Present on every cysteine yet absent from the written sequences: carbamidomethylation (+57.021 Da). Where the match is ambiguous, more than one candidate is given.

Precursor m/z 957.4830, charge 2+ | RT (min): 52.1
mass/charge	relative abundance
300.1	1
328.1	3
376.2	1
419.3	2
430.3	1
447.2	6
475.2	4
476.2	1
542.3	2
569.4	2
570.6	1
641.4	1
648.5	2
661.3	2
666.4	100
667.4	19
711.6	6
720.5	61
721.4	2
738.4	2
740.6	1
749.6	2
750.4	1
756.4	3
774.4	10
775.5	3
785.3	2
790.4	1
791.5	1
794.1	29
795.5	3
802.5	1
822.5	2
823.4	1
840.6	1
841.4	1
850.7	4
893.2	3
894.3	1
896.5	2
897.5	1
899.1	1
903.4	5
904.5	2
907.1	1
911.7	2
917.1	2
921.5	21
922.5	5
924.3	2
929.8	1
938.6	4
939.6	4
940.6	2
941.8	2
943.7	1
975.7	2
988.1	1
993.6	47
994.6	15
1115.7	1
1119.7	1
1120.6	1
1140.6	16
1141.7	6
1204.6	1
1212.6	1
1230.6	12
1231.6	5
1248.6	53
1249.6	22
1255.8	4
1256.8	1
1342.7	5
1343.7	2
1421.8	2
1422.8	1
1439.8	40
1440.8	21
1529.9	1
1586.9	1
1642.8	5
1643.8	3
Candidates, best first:
* VDIFPSDFPTEPPSLPR [99%]
Calculated monoisotopic mass: 1912.9571 Da
Precursor error: -2.9 ppm
Bond coverage: 11 of 16
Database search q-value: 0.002
Source protein: DNA topoisomerase 2-beta (TOP2B, Q02880)
Residues: 1583-1599
Taxon: Homo sapiens
Measured neutral mass: 1912.951 Da
Termini: one end was not made by the enzyme
Stretches of unproven order: V1-D2, P12-L15, P16-R17
Marked peaks: 328.1 is b3, 447.2 is a4, 475.2 is b4, 476.2 is b4 isotope, 666.4 is y6, 667.4 is y6 isotope, 711.6 is y13-18^2+, 720.5 is y13^2+, 756.4 is b7-18, 774.4 is b7, 775.5 is b7 isotope, 794.1 is y14^2+, 795.5 is y7, 850.7 is y15^2+, 896.5 is y8, 897.5 is y8 isotope, 903.4 is b8-18, 921.5 is b8, 922.5 is b8 isotope, 993.6 is y9, 994.6 is y9 isotope, 1140.6 is y10, 1141.7 is y10 isotope, 1230.6 is b11-18, 1231.6 is b11-18 isotope, 1248.6 is b11, 1249.6 is b11 isotope, 1255.8 is y11, 1256.8 is y11 isotope, 1342.7 is y12, 1343.7 is y12 isotope, 1439.8 is y13, 1440.8 is y13 isotope, 1642.8 is b15, 1643.8 is b15 isotope

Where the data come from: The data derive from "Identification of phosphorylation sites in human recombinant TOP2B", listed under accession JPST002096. The sample originates from Homo sapiens. Sample details: strain: HEK293 (protein source); material: recombinant deubiquitinated TOP2B protein, gel band; treatment: ERK2 kinase; method: nano C18 LC-MS/MS, LTQ-Orbitrap Velos Pro, CID top-10. Proteins were subjected to digestion with trypsin. The spectra were recorded with CID fragmentation. MS2 resolution: low (0.5 m/z tolerance).